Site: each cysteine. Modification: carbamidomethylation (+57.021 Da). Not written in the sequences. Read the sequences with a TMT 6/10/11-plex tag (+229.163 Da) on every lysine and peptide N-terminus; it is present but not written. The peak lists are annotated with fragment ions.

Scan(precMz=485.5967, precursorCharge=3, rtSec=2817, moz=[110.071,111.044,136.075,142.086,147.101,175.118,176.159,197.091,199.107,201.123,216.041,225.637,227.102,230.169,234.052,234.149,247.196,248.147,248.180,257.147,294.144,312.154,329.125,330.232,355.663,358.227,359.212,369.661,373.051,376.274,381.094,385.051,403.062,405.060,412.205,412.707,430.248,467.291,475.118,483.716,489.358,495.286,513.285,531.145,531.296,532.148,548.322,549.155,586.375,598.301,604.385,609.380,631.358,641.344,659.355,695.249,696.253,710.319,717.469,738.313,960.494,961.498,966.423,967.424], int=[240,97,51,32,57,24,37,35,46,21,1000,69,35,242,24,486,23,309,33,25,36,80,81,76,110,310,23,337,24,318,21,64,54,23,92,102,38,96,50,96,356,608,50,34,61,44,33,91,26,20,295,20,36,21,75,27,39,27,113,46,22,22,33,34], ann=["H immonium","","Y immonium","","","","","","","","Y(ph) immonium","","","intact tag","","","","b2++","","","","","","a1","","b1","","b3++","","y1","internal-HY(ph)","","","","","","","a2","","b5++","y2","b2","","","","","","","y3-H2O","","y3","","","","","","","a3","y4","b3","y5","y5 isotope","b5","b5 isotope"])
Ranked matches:
* QHY(ph)IDLK, probability 99%
Modifications: phosphorylation on Y3 | Formula: C58[13C]8H106N13[15N]2O19P | Backbone bonds with an ion: 6 of 6 | Measured neutral mass: 1453.768 Da | Order not shown by the fragments: none

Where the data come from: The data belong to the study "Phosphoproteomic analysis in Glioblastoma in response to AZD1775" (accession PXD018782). Material from Homo sapiens was analysed. Digestion of the proteins employed trypsin. Dissociation method: HCD.